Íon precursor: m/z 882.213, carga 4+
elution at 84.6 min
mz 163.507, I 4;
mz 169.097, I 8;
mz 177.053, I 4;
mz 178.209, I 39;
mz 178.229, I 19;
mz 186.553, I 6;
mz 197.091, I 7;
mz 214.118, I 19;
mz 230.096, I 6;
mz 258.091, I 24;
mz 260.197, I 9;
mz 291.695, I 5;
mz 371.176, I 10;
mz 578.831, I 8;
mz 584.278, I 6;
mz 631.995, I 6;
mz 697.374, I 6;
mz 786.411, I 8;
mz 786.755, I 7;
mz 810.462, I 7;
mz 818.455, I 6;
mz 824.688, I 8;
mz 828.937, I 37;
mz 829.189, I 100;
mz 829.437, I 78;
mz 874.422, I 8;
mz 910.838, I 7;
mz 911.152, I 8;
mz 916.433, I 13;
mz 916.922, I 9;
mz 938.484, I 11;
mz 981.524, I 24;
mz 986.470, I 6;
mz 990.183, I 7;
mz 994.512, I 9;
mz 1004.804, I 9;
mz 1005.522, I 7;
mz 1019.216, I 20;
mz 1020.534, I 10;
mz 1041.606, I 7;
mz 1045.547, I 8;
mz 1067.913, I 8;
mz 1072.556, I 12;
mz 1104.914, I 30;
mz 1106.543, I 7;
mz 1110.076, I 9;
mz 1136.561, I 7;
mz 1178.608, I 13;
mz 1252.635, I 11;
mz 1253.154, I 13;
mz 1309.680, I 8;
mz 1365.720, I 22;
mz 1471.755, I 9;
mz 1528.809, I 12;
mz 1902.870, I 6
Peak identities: b2-NH3 = 197.091; b2 = 214.118; y2 = 260.197; internal-PC(cam)I = 371.176; y10++ = 578.831; b5 = 584.278; y17+++ = 697.374; y28++++ = 828.937; y28++++ 13C = 829.189; y28++++ 13C2 = 829.437; y15++ = 938.484; y25+++ = 981.524; y26+++ = 1019.216; y9 = 1041.606; y17++ = 1045.547; y27+++ = 1072.556; y28+++ = 1104.914; y18++ = 1110.076; y19++ = 1178.608; b25++ = 1471.755
What it could be:
#1 VNPC(cam)IGGVILFHETLYQK(gg)ADDGRPFPQVIK [high, 90%]
Mods: carbamidomethylation on C4 and a diglycine remnant of ubiquitin on K18
Share of listed intensity explained: 55%
Bond coverage: 12 of 29
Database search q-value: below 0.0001
Source protein: Fructose-bisphosphate aldolase A (ALDOA, P04075)
Position in protein: 70-99
Measured neutral mass: 3524.823 Da

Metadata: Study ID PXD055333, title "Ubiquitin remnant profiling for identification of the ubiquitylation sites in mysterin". Source species: Homo sapiens. Conditions of this sample: strain: HEK293T; material: cells; genotype: mysterin RING finger mutant (H4014N) overexpression; extract: K-ε-GG ubiquitin remnant peptide enrichment. The peptides come from proteins digested with trypsin. Which instrument and fragmentation? Orbitrap Fusion Lumos and HCD.